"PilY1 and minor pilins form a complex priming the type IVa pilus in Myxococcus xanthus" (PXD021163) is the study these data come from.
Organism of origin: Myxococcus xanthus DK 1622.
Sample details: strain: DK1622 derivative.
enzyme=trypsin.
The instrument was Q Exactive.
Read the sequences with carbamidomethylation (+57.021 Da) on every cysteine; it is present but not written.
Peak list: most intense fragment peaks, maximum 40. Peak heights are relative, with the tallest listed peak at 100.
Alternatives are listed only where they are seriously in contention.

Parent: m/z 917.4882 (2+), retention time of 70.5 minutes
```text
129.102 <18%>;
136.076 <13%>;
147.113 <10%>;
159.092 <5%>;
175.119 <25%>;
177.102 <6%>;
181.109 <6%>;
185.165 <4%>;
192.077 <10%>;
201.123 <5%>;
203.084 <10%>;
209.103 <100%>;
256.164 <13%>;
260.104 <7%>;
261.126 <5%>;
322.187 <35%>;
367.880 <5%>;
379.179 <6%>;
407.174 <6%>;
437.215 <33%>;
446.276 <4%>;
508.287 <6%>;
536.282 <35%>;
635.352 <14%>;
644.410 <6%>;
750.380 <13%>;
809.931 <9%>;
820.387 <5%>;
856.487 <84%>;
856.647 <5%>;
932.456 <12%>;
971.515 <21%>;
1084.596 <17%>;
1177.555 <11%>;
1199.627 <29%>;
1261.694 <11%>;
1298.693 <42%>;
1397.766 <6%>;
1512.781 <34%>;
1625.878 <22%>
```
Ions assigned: y1 at 175.12 | y4 at 446.28 | y6 at 644.41 | y8 at 856.49 | y9 at 971.52 | y10 at 1084.60 | y11 at 1199.63 | y12 at 1298.69 | y13 at 1397.77 | y14 at 1512.78 | y15 at 1625.88 | b2 at 209.10 | b3 at 322.19 | b4 at 437.22 | b5 at 536.28 | b6 at 635.35 | b7 at 750.38 | a2 at 181.11 | a5 at 508.29 | internal VT at 201.12
Leading candidate: AHIDVVDIDPDVVTVAR
Confidence: very high, 99%
PTMs: none
Chemical formula: C80H132N22O27
Theoretical neutral mass: 1832.9632 Da
Mass error: -0.8 ppm
Explained intensity: 76%
Bond coverage: 11 of 16
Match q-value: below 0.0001
Organism: Myxococcus xanthus
Precursor neutral mass: 1832.962 Da